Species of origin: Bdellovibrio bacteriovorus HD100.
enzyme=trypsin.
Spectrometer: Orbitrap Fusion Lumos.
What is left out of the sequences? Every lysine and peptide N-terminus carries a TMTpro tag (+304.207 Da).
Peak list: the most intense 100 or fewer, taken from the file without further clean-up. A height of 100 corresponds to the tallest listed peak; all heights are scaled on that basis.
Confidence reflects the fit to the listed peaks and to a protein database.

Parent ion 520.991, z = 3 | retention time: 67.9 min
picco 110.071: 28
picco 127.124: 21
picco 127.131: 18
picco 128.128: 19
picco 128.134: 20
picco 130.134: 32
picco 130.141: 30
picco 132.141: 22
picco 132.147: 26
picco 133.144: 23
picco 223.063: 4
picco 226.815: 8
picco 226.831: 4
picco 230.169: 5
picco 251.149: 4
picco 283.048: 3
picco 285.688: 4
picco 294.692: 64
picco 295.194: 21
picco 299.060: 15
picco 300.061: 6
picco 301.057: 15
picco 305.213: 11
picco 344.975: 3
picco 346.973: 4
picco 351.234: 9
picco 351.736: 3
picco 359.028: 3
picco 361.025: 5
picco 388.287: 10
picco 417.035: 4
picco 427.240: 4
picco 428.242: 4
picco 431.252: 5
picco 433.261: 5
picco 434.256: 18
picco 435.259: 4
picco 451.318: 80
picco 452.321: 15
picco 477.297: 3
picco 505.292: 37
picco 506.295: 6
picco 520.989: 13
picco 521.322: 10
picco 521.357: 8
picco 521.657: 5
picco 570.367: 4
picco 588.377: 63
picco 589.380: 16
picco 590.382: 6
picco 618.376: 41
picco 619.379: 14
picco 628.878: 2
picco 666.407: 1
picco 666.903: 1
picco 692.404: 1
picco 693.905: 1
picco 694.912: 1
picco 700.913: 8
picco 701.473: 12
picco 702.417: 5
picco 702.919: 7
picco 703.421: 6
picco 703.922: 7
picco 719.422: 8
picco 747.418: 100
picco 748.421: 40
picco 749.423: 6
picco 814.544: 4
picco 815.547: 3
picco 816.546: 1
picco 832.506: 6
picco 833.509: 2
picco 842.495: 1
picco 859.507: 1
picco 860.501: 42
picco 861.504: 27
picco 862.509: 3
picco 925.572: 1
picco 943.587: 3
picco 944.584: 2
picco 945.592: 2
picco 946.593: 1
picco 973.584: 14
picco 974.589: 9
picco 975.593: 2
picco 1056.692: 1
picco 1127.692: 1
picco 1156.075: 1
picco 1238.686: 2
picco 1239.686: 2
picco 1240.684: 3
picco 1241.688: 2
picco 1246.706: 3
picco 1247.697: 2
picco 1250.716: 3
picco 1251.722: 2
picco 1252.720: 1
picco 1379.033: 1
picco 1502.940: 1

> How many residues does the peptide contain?
8 residues.

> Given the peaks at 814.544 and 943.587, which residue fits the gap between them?
Subtraction gives 129.043, which matches the residue mass of glutamate (E) (129.043).

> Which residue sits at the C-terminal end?
K, lysine.

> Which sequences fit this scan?
EALELLHK [very strong]

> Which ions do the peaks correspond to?
H immonium at 110.07, reporter ion at 127.12, reporter ion at 127.13, reporter ion at 128.13, reporter ion at 128.13, reporter ion at 130.13, reporter ion at 130.14, reporter ion at 132.14, reporter ion at 132.15, reporter ion at 133.14, internal LH at 251.15, y2^2 at 294.69, y2^2+i at 295.19, whole tag at 305.21, y3^2 at 351.23, y3^2+i at 351.74, b1 at 434.26, b1+i at 435.26, y1 at 451.32, y1+i at 452.32, a2 at 477.30, b2 at 505.29, b2+i at 506.30, p^3 at 520.99, p^3+i at 521.32, p^3+2i at 521.66, y2-H2O at 570.37, y2 at 588.38, y2+i at 589.38, y2+2i at 590.38, b3 at 618.38, b3+i at 619.38, a4 at 719.42, b4 at 747.42, b4+i at 748.42, b4+2i at 749.42, y4 at 814.54, y4+i at 815.55, y4+2i at 816.55, a5 at 832.51, a5+i at 833.51, b5-H2O at 842.50, b5 at 860.50, b5+i at 861.50, b5+2i at 862.51, y5-H2O at 925.57, y5 at 943.59, y5+i at 944.58, a6 at 945.59, a6+i at 946.59, b6 at 973.58, b6+i at 974.59, b6+2i at 975.59

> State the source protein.
fructose-bisphosphate aldolase (fba, Q6MKP8), residues 290 to 297.

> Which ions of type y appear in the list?
y1, y2, y3, y4 and y5.

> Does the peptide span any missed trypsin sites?
No site was missed.